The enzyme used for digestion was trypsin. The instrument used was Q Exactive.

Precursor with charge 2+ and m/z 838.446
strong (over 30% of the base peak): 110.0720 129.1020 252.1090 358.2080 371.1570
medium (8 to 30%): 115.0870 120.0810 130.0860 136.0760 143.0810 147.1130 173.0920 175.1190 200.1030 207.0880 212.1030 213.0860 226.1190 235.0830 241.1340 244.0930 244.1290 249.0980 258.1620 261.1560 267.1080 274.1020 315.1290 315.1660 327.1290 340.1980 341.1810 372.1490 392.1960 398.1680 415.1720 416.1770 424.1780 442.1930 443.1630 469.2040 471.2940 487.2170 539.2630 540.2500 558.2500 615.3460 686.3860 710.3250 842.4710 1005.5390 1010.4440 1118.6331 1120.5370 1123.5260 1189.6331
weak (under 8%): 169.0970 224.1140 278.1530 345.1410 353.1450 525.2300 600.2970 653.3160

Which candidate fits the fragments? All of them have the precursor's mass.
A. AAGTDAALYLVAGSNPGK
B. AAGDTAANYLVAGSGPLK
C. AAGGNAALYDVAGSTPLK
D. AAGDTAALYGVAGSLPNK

It's D: AAGDTAALYGVAGSLPNK. Number of matched b and y ions: 9 for A, 8 for B, 3 for C and 15 for D.

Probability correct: 90%
What each peak is:
- a(2), 115.09
- y(1)-H2O, 129.10
- y(1)-NH3, 130.09
- Imm-Y, 136.08
- b(2), 143.08
- y(1), 147.11
- internal TA, 173.09
- b(3), 200.10
- internal PN, 212.10
- internal AGD, 244.09
- y(2)-NH3, 244.13
- y(2), 261.16
- internal GDT, 274.10
- b(4), 315.13
- internal VAGS, 315.17
- y(3)-H2O, 340.20
- y(3)-NH3, 341.18
- internal AGDT, 345.14
- y(3), 358.21
- b(5)-H2O, 398.17
- b(5), 416.18
- b(6)-H2O, 469.20
- y(4), 471.29
- b(6), 487.22
- b(7)-H2O, 540.25
- b(7), 558.25
- y(6), 615.35
- b(8)-H2O, 653.32
- y(7), 686.39
- y(9), 842.47
- y(10), 1005.54
- y(11), 1118.63